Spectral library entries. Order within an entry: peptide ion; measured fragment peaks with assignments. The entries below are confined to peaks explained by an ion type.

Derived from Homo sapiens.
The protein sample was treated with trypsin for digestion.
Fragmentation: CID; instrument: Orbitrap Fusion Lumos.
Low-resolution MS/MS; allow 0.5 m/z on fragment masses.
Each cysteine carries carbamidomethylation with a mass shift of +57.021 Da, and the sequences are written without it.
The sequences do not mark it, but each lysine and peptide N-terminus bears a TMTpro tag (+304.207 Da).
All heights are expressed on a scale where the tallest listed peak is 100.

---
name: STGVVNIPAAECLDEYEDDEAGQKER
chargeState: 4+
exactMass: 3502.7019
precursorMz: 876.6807
mz_array: [461.35,488.42,550.44,649.47,650.48,676.53,748.53,749.48,822.53,844.20,862.54,863.51,944.46,974.60,975.63,976.60,1081.02,1145.53,1265.09]
intensity_array: [2.6,21.0,3.7,14.7,5.2,2.9,7.1,3.4,4.7,100.0,11.8,7.1,5.5,2.6,33.1,24.3,2.7,2.5,23.9]
annotation: ["y5++","b7++","b3","b4","b4 isotope","y9++","b5","b5 isotope","y11++","y19+++","b6","b6 isotope","y13++","y6-H2O","b7","b7 isotope","y15++","y16++","y19++"]
Assignment confidence: 0.99

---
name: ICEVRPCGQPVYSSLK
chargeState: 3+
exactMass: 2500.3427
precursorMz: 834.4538
mz_array: [451.32,651.42,707.40,708.37,738.49,739.48,751.60,801.41,882.38,898.49,901.55,902.46,926.36,945.46,969.93,1026.46,1043.00,1097.68,1404.75]
intensity_array: [27.7,14.3,55.2,23.0,40.8,16.6,16.2,40.0,17.2,100.0,30.3,20.5,24.0,25.8,19.2,29.3,37.4,21.3,13.3]
annotation: ["y1","y3","b3","b3 isotope","y4","y4 isotope","b10++","b11++","b12++","y13++","y5","y5 isotope","b13++","b5-NH3","b14++","b15++","y15++","y7","b9"]
Assignment confidence: 0.99

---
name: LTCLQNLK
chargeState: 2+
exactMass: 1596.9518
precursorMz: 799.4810
mz_array: [390.30,418.31,451.37,519.32,564.31,678.49,679.39,680.32,789.48,790.49,806.57,919.66,920.59,921.52,1034.57,1035.57,1079.58,1080.62,1119.66,1147.72,1148.66,1180.74,1181.73]
intensity_array: [16.4,51.9,75.6,22.2,22.8,50.5,50.6,7.4,10.7,34.6,11.2,27.8,48.1,15.4,42.9,18.8,32.7,16.8,8.7,87.6,34.5,100.0,46.6]
annotation: ["a1","b1","y1","b2","y2","y3","b3","b3 isotope","y4-NH3","precursor-H2O++","y4","y5","b5","b5 isotope","b6","b6 isotope","y6","y6 isotope","a7","b7","b7 isotope","y7","y7 isotope"]
Assignment confidence: 0.99